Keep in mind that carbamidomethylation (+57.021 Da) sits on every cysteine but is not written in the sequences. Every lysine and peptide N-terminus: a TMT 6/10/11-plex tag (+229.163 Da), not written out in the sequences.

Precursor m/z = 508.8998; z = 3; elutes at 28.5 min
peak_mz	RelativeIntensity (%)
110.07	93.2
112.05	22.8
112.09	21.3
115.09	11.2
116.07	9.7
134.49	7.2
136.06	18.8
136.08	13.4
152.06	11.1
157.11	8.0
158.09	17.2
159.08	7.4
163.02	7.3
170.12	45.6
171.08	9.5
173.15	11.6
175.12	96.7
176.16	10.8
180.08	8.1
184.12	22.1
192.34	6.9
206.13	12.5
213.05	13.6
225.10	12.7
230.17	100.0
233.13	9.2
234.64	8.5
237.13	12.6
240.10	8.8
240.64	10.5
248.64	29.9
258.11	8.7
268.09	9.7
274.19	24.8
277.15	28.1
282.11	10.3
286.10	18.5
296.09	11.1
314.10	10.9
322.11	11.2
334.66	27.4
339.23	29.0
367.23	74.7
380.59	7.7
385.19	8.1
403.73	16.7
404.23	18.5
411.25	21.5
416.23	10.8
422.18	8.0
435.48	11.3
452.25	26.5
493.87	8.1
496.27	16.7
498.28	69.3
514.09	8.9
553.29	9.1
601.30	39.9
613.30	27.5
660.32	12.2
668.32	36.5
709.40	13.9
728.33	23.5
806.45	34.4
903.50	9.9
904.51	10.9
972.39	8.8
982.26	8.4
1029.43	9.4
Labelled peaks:
mz,ion
175.12,y1
274.19,y2
411.25,y3
206.13,y3²⁺
498.28,y4
613.30,y5
728.33,y6
972.39,y8
367.23,b1
184.12,b1²⁺
496.27,b2
248.64,b2²⁺
553.29,b3
277.15,b3²⁺
668.32,b4
334.66,b4²⁺
157.11,y1-H2O
158.09,y1-NH3
240.64,y4-H2O²⁺
339.23,a1
225.10,SH internal
237.13,HV internal
110.07,Imm-H
112.09,Imm-R-NH3
230.17,intact tag
ID: HEGDEDDSHVR
Probability: 99%
Runners-up: none close
Modifications: only the fixed ones
Formula: C58[13C]4H94N19[15N]O25
Calculated monoisotopic mass: 1523.6804 Da
Precursor mass error: -1.8 ppm
Share of listed intensity explained: 59%
Taxon: Homo sapiens
Observed mass: 1523.678 Da
Cleavage: one end was not made by the enzyme

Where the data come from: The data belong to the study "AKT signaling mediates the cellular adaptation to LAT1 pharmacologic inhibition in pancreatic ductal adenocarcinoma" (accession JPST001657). The biological material was derived from Homo sapiens. Sample details: strain: MIA PaCa-2; material: cells. Protease used: trypsin. Run on Q Exactive.